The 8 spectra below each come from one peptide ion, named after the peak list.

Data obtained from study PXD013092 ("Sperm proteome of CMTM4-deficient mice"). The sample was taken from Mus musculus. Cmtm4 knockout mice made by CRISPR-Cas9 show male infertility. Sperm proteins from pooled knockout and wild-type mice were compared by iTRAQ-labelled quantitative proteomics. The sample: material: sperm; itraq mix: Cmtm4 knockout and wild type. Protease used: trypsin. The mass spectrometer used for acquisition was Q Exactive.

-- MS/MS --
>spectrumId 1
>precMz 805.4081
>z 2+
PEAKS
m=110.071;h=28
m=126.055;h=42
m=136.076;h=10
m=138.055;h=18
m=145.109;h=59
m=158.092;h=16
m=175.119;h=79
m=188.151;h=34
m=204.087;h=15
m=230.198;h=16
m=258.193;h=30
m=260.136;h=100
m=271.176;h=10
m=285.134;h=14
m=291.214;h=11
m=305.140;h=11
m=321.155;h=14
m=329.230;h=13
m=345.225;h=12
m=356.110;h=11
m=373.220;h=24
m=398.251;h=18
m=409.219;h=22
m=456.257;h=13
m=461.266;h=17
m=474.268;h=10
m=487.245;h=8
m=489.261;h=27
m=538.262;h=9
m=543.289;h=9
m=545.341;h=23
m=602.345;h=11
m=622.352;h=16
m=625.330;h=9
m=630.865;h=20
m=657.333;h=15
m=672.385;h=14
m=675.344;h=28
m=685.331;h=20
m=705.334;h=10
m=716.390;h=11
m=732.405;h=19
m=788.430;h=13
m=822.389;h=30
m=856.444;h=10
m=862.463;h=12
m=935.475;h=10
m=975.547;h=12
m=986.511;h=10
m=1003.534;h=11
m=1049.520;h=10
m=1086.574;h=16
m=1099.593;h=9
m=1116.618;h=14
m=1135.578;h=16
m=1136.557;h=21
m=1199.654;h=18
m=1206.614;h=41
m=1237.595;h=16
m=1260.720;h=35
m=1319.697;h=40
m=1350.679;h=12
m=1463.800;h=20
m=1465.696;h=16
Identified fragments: 175.12 -> y1, 409.22 -> y3, 538.26 -> y4, 685.33 -> y5, 822.39 -> y6, 935.48 -> y7, 1049.52 -> y8, 1136.56 -> y9, 1237.60 -> y10, 1350.68 -> y11, 260.14 -> b1, 373.22 -> b2, 474.27 -> b3, 675.34 -> b5, 788.43 -> b6, 158.09 -> y1-NH3, 321.16 -> y2-NH3, 456.26 -> b3-H2O, 543.29 -> b4-H2O, 657.33 -> b5-H2O, 345.23 -> a2, 285.13 -> HF internal, 110.07 -> immonium H, 136.08 -> immonium Y, 145.11 -> cleaved tag
Leading candidate: (itraq4)-DITSNIHFEAYR (confident)
Elemental formula: C69[13C]3H108N19[15N]O22
Monoisotopic mass: 1608.8018 Da
Intensity explained: 46%
Organism: Mus musculus
Precursor neutral mass: 1608.802 Da

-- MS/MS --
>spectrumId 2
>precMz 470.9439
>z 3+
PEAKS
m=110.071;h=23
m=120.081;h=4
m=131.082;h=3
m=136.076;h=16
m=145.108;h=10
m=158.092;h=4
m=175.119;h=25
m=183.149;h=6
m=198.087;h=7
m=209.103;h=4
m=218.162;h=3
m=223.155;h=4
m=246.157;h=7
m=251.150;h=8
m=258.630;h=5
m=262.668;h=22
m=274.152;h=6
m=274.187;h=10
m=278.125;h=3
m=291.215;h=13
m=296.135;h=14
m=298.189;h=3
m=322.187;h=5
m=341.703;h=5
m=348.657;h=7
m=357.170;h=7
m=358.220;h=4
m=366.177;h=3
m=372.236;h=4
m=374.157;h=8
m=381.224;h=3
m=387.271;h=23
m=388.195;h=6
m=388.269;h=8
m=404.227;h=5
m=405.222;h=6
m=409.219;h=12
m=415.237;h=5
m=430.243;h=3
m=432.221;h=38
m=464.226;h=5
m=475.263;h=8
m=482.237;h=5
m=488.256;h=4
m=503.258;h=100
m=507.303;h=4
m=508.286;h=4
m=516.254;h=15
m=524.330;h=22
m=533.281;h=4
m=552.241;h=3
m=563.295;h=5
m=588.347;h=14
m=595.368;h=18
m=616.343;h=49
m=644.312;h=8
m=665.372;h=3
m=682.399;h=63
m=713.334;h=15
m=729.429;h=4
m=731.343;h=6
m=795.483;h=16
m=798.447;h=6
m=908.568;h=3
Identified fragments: 175.12 -> y1, 274.19 -> y2, 387.27 -> y3, 524.33 -> y4, 262.67 -> y4^2, 595.37 -> y5, 298.19 -> y5^2, 682.40 -> y6, 341.70 -> y6^2, 795.48 -> y7, 908.57 -> y8, 246.16 -> b1, 432.22 -> b3, 503.26 -> b4, 616.34 -> b5, 729.43 -> b6, 158.09 -> y1-NH3, 507.30 -> y4-NH3, 665.37 -> y6-NH3, 798.45 -> b7-H2O, 218.16 -> a1, 404.23 -> a3, 475.26 -> a4, 588.35 -> a5, 209.10 -> AH internal, 223.16 -> HL-CO internal, 251.15 -> HL internal, 278.13 -> SAH-H2O internal, 296.14 -> SAH internal, 322.19 -> AHL internal, 409.22 -> ISAH internal, 110.07 -> immonium H, 145.11 -> cleaved tag
Leading candidate: (itraq4)-TGEALISAHLVR (probable)
Elemental formula: C59[13C]3H107N18[15N]O18
Monoisotopic mass: 1409.8112 Da
Intensity explained: 73%
Precursor neutral mass: 1409.810 Da

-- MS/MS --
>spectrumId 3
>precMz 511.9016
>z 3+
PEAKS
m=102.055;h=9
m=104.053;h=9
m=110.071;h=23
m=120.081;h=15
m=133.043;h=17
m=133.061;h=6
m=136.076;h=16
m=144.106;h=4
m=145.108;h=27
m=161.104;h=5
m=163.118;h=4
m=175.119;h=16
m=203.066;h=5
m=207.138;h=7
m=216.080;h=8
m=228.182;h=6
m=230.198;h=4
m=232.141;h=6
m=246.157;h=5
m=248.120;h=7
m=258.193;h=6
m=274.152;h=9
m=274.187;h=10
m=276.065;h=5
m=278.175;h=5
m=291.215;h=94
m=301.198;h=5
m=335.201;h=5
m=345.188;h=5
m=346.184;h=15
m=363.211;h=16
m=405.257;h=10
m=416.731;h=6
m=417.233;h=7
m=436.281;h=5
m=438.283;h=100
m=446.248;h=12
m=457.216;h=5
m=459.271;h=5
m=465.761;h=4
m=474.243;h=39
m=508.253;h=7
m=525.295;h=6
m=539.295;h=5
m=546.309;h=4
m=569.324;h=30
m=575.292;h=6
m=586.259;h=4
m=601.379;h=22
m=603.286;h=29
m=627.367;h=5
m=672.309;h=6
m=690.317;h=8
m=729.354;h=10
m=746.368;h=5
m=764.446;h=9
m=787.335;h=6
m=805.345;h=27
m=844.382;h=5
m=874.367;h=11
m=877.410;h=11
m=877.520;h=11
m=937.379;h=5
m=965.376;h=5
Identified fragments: 291.22 -> y1, 438.28 -> y2, 569.32 -> y3, 729.35 -> y4, 844.38 -> y5, 232.14 -> b1, 346.18 -> b2, 474.24 -> b3, 603.29 -> b4, 690.32 -> b5, 805.35 -> b6, 965.38 -> b7, 274.19 -> y1-NH3, 457.22 -> b3-NH3, 586.26 -> b4-NH3, 672.31 -> b5-H2O, 787.34 -> b6-H2O, 446.25 -> a3, 575.29 -> a4, 937.38 -> a7, 203.07 -> SD internal, 276.07 -> DC(cam) internal, 102.06 -> immonium E, 104.05 -> immonium M, 120.08 -> immonium F, 133.04 -> immonium C(cam), 145.11 -> cleaved tag
Leading candidate: (itraq4)-SNQESDC(cam)MFK(itraq4) (confident)
Elemental formula: C57[13C]6H100N16[15N]2O22S2
Monoisotopic mass: 1532.6843 Da
Intensity explained: 63%
Organism: Mus musculus
Precursor neutral mass: 1532.683 Da

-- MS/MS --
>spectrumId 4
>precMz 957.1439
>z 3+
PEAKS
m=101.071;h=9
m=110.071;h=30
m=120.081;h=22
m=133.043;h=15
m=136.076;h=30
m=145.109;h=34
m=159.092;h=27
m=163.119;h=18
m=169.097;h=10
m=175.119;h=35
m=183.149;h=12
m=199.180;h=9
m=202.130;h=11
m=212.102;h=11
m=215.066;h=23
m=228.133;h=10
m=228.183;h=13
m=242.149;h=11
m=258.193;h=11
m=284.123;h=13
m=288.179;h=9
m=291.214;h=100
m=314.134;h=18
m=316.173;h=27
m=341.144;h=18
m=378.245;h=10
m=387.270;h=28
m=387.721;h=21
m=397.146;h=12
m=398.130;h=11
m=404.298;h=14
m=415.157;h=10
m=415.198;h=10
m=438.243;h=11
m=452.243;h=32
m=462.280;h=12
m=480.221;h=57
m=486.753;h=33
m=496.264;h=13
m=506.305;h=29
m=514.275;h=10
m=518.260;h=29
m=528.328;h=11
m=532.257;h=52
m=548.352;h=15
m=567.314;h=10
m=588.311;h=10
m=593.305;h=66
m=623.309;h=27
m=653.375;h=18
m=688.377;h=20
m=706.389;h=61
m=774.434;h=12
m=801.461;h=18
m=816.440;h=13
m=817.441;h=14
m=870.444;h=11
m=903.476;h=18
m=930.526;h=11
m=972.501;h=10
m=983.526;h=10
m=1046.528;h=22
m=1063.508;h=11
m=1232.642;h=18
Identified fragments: 175.12 -> y1, 387.27 -> y3, 688.38 -> y5, 801.46 -> y6, 588.31 -> y9^2, 1232.64 -> y10, 774.43 -> b4, 387.72 -> b4^2, 903.48 -> b5, 452.24 -> b5^2, 1063.51 -> b6, 532.26 -> b6^2, 623.31 -> b8-H2O^2, 415.20 -> IWD internal, 133.04 -> immonium C(cam), 159.09 -> immonium W, 145.11 -> cleaved tag
Leading candidate: (itraq4)-K(itraq4)NNEEC(cam)VTASTDGTC(cam)IIWDLVR (probable)
Elemental formula: C115[13C]6H197N33[15N]2O41S2
Monoisotopic mass: 2868.3990 Da
Intensity explained: 29%
Organism: Mus musculus
Precursor neutral mass: 2868.410 Da

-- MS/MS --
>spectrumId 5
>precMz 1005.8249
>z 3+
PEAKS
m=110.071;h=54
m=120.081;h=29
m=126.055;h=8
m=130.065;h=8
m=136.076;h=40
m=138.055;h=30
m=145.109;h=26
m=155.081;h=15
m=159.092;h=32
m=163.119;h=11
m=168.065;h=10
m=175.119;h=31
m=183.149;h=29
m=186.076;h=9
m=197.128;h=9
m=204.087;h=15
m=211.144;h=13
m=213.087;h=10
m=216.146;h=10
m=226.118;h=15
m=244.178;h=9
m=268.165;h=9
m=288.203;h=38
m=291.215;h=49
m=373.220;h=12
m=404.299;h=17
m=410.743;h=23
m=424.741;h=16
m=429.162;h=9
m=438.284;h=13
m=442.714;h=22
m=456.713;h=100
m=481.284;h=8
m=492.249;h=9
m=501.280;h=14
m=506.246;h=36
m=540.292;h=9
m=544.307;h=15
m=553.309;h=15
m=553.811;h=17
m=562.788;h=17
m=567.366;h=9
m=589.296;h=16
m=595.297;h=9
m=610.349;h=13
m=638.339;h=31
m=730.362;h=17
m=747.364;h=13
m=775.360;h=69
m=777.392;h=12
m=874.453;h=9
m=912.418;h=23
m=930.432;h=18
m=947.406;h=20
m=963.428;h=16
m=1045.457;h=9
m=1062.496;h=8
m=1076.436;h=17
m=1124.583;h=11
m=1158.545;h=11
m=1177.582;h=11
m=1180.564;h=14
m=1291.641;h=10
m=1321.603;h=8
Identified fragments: 175.12 -> y1, 288.20 -> y2, 540.29 -> y4, 930.43 -> y7, 1045.46 -> y8, 1158.55 -> y9, 1321.60 -> y10, 244.18 -> b1, 373.22 -> b2, 589.30 -> b4, 775.36 -> b6, 912.42 -> b7, 456.71 -> b7^2, 506.25 -> b8^2, 562.79 -> b9^2, 747.36 -> a6, 110.07 -> immonium H, 136.08 -> immonium Y, 145.11 -> cleaved tag
Leading candidate: (itraq4)-VEESGEHVILGTGELYLDC(cam)VMHDLR (confident)
Elemental formula: C127[13C]3H207N34[15N]O43S2
Monoisotopic mass: 3014.4599 Da
Intensity explained: 44%
Organism: Mus musculus
Precursor neutral mass: 3014.453 Da

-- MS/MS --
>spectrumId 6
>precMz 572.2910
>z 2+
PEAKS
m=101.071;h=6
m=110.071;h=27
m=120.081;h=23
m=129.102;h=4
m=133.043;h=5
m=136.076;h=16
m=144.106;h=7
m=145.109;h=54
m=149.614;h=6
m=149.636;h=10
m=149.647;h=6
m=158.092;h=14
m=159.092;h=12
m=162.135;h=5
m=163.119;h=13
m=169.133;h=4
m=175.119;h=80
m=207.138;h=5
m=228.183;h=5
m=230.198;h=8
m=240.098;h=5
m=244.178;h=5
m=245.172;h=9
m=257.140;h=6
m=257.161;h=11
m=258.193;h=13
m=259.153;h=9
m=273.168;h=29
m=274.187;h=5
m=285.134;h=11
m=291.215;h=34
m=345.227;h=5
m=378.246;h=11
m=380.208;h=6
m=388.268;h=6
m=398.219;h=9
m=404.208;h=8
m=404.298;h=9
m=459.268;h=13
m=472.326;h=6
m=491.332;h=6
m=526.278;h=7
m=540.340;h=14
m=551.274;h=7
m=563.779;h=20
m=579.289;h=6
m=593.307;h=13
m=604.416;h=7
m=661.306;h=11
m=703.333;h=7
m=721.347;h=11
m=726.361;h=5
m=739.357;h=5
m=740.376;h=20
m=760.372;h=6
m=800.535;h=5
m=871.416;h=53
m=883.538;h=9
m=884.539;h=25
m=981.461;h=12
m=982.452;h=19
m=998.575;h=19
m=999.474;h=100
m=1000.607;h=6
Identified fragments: 175.12 -> y1, 274.19 -> y2, 593.31 -> y5, 740.38 -> y6, 871.42 -> y7, 273.17 -> b1, 404.21 -> b2, 551.27 -> b3, 739.36 -> b5, 158.09 -> y1-NH3, 257.16 -> y2-NH3, 721.35 -> b5-H2O, 245.17 -> a1, 563.78 -> p-NH3^2, 101.07 -> immonium Q, 120.08 -> immonium F, 145.11 -> cleaved tag
Leading candidate: (itraq4)-QMFSTMVR (confident)
Elemental formula: C46[13C]3H82N13[15N]O13S2
Monoisotopic mass: 1142.5698 Da
Intensity explained: 40%
Organism: Mus musculus
Precursor neutral mass: 1142.567 Da

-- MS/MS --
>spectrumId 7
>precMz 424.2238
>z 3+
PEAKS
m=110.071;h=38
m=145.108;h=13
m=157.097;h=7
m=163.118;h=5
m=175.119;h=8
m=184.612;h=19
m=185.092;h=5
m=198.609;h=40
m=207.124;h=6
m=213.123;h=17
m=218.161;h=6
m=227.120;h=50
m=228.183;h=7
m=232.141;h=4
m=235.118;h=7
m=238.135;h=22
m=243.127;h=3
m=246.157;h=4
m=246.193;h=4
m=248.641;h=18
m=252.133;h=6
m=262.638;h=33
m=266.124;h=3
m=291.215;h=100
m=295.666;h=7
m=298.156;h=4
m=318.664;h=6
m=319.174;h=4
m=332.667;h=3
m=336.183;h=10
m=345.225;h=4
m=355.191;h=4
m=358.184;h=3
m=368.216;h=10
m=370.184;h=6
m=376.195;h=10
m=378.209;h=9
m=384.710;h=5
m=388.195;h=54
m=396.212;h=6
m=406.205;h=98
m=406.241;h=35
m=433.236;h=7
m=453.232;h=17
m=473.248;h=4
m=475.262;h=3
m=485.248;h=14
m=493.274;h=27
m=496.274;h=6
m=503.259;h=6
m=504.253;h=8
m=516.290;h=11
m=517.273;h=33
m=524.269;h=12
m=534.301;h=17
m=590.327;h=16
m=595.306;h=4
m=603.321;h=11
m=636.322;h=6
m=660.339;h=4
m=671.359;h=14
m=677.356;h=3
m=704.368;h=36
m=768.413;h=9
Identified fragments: 291.22 -> y1, 406.24 -> y2, 534.30 -> y3, 671.36 -> y4, 336.18 -> y4^2, 768.41 -> y5, 384.71 -> y5^2, 433.24 -> y6^2, 232.14 -> b1, 319.17 -> b2, 406.21 -> b3, 503.26 -> b4, 516.29 -> y3-H2O, 517.27 -> y3-NH3, 376.20 -> y5-NH3^2, 388.20 -> b3-H2O, 485.25 -> b4-H2O, 378.21 -> a3, 475.26 -> a4, 157.10 -> SP-CO internal, 185.09 -> SP internal, 207.12 -> PH-CO internal, 235.12 -> PH internal, 266.12 -> HQ internal, 110.07 -> immonium H, 145.11 -> cleaved tag
Leading candidate: (itraq4)-SSSPPHQDK(itraq4) (confident)
Elemental formula: C48[13C]6H87N15[15N]2O18
Monoisotopic mass: 1269.6557 Da
Intensity explained: 54%
Organism: Mus musculus
Precursor neutral mass: 1269.650 Da

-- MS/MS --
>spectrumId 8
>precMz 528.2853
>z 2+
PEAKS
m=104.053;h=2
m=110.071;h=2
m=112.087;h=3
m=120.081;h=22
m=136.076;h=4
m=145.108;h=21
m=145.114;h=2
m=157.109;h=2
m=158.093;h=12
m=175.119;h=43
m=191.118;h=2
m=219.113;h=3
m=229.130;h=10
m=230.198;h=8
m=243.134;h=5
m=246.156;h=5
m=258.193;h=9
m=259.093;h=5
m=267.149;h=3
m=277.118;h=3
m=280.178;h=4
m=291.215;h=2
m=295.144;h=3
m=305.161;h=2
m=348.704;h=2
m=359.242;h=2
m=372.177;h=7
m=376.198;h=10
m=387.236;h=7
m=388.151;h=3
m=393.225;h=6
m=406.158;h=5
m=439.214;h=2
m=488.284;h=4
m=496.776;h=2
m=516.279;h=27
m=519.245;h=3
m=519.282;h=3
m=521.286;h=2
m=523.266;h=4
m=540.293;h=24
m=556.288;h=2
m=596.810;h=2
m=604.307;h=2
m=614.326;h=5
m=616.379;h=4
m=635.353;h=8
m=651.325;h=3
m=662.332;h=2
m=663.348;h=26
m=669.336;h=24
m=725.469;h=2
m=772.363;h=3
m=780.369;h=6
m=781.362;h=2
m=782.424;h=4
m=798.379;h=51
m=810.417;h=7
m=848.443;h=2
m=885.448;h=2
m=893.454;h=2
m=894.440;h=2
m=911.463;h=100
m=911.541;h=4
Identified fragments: 175.12 -> y1, 246.16 -> y2, 393.23 -> y3, 540.29 -> y4, 669.34 -> y5, 798.38 -> y6, 258.19 -> b1, 387.24 -> b2, 516.28 -> b3, 663.35 -> b4, 810.42 -> b5, 157.11 -> y1-H2O, 158.09 -> y1-NH3, 229.13 -> y2-NH3, 376.20 -> y3-NH3, 523.27 -> y4-NH3, 651.33 -> y5-H2O, 780.37 -> y6-H2O, 230.20 -> a1, 359.24 -> a2, 488.28 -> a3, 635.35 -> a4, 782.42 -> a5, 519.28 -> p-H2O^2, 191.12 -> FA-CO internal, 219.11 -> FA internal, 259.09 -> EE internal, 267.15 -> FF-CO internal, 277.12 -> EF internal, 295.14 -> FF internal, 388.15 -> EEF-H2O internal, 406.16 -> EEF internal, 112.09 -> immonium R-NH3, 120.08 -> immonium F, 145.11 -> cleaved tag
Leading candidate: (itraq4)-LEEFFAR (confident)
Elemental formula: C47[13C]3H74N11[15N]O13
Monoisotopic mass: 1054.5569 Da
Intensity explained: 68%
Organism: Mus musculus
Precursor neutral mass: 1054.556 Da